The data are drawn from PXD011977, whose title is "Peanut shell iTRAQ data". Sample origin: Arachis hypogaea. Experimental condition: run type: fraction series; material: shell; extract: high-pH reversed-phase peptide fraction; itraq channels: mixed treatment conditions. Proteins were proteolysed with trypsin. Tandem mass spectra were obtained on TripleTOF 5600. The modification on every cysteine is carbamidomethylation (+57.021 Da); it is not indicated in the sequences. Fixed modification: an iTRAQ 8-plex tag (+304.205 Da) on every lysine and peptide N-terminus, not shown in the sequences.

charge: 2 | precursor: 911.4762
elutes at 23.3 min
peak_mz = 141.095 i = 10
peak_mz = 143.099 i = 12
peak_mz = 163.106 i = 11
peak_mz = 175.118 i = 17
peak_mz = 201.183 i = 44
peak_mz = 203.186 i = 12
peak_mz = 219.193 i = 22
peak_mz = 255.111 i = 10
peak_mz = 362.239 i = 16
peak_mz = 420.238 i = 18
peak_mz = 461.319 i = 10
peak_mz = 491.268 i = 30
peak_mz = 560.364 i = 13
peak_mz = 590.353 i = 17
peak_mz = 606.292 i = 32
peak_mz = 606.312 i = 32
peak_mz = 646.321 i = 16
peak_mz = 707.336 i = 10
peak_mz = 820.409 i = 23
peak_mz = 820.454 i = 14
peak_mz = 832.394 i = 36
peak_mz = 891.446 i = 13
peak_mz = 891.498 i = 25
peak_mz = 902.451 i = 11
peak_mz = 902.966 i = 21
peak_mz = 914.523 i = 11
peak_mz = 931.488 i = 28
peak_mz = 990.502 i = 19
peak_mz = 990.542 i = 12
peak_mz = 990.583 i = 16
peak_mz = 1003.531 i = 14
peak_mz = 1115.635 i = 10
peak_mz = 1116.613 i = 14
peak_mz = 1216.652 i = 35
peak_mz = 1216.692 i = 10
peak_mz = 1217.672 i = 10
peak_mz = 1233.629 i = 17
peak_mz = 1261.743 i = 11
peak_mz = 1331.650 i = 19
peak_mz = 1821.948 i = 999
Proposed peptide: GEDTLAVWTQQNR [0.99]
PTMs: only the fixed ones | Intensity explained: 75% | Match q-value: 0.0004 | Organism: Arachis hypogaea
Identified fragments: 175.12 (y(1)+), 646.32 (y(5)+), 832.39 (y(6)+), 931.49 (y(7)+), 1216.65 (y(10)+), 1331.65 (y(11)+), 362.24 (b(1)+), 491.27 (b(2)+), 606.31 (b(3)+), 990.54 (b(7)+), 902.45 (precursor-H2O++), 902.97 (precursor-NH3++), 1821.95 (precursor+)